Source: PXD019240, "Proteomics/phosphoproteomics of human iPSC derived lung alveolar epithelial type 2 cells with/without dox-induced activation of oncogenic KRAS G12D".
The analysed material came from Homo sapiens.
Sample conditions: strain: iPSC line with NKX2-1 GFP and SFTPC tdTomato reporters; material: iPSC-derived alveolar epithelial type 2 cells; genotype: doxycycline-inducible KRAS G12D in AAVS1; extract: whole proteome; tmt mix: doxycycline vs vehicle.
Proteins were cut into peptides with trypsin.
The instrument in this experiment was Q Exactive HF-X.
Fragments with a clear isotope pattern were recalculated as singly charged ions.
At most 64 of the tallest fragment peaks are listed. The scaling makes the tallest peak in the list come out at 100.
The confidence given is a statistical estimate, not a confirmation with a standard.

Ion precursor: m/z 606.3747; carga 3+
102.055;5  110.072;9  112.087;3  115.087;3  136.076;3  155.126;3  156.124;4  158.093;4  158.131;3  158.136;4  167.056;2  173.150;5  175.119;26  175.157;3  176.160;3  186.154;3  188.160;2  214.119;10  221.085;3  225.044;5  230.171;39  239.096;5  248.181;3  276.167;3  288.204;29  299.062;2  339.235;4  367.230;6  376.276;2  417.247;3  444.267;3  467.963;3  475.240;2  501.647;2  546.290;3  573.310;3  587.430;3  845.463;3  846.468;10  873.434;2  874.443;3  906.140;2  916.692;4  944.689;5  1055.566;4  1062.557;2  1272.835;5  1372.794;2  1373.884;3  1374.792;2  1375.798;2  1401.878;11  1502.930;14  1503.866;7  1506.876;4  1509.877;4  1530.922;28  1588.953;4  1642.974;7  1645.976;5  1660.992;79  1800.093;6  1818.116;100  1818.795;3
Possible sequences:
1. (tmt)-K(tmt)K(tmt)PTEEEIR (confident, 99%)
Mods: a TMT 6/10/11-plex tag on the N-terminus, a TMT 6/10/11-plex tag on K1 and a TMT 6/10/11-plex tag on K2
Chemical formula: C72[13C]12H144N17[15N]3O23
Theoretical neutral mass: 1816.1027 Da
Precursor mass error: -0.2 ppm
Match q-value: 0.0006
Order taken from the database: P3-E5
Explained peaks:
102.055;5(imm E)  110.072;9(?)  112.087;3(imm R-NH3)  115.087;3(?)  136.076;3(?)  155.126;3(?)  156.124;4(?)  158.093;4(y1-NH3)  158.131;3(?)  158.136;4(?)  167.056;2(?)  173.150;5(?)  175.119;26(y1)  175.157;3(?)  176.160;3(?)  186.154;3(?)  188.160;2(?)  214.119;10(?)  221.085;3(?)  225.044;5(?)  230.171;39(tag ion)  239.096;5(?)  248.181;3(?)  276.167;3(?)  288.204;29(y2)  299.062;2(?)  339.235;4(?)  367.230;6(?)  376.276;2(?)  417.247;3(y3)  444.267;3(?)  467.963;3(?)  475.240;2(?)  501.647;2(?)  546.290;3(y4)  573.310;3(?)  587.430;3(b1)  845.463;3(?)  846.468;10(?)  873.434;2(y7)  874.443;3(?)  906.140;2(?)  916.692;4(a2)  944.689;5(b2)  1055.566;4(?)  1062.557;2(?)  1272.835;5(?)  1372.794;2(?)  1373.884;3(?)  1374.792;2(?)  1375.798;2(?)  1401.878;11(?)  1502.930;14(?)  1503.866;7(?)  1506.876;4(?)  1509.877;4(?)  1530.922;28(?)  1588.953;4(?)  1642.974;7(?)  1645.976;5(?)  1660.992;79(?)  1800.093;6(?)  1818.116;100(?)  1818.795;3(?)